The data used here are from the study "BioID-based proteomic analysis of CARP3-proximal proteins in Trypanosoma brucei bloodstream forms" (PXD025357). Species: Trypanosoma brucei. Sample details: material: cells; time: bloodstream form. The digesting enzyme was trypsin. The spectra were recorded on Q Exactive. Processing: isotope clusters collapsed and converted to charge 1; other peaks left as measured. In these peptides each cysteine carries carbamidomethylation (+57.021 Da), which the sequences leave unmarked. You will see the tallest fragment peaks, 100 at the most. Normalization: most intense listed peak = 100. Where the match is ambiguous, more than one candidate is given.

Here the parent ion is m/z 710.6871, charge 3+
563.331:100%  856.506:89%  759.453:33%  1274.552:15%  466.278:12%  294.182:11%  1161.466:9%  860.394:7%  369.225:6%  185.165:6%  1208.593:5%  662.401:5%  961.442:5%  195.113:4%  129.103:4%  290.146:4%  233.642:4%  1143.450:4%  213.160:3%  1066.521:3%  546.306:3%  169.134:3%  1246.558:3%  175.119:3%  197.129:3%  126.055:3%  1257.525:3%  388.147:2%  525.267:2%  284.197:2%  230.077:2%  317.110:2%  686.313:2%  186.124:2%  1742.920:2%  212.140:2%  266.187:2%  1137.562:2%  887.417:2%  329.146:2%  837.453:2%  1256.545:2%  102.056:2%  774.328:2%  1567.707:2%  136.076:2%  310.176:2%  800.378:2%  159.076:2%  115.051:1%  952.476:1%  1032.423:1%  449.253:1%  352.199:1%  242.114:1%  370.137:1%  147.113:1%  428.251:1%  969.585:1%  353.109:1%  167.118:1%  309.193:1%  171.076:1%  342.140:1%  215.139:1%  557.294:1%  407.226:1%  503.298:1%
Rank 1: GGDSASNEEGKELPPVPPPPR
Chance of being right: 99%
PTMs: none
Elemental formula: C91H144N26O33
Theoretical neutral mass: 2129.0389 Da
Precursor error: +0.3 ppm
Matched intensity: 81%
Backbone bonds with an ion: 13 of 20
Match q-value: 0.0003
From protein: Uncharacterized protein (Tb03.28C22.990, Q57W98)
Protein positions: 80-100
Matched peaks: immonium E (102.056) | b2 (115.051) | internal-SA (159.076) | internal-PP-CO (167.118) | internal-PV-CO (169.134) | y1 (175.119) | internal-GK (186.124) | internal-PP (195.113) | internal-PV (197.129) | b3 (230.077) | y4²⁺ (233.642) | internal-PPV (294.182) | b4 (317.110) | y3-NH3 (352.199) | y3 (369.225) | b5-H2O (370.137) | b5 (388.147) | internal-GKEL (428.251) | y4-NH3 (449.253) | y4 (466.278) | y5-NH3 (546.306) | y5 (563.331) | y6 (662.401) | y7 (759.453) | y8 (856.506) | y9 (969.585) | b11 (1032.423) | b12-H2O (1143.450) | b12 (1161.466) | a13 (1246.558) | b13-H2O (1256.545) | b13-NH3 (1257.525) | b13 (1274.552) | y16 (1742.920)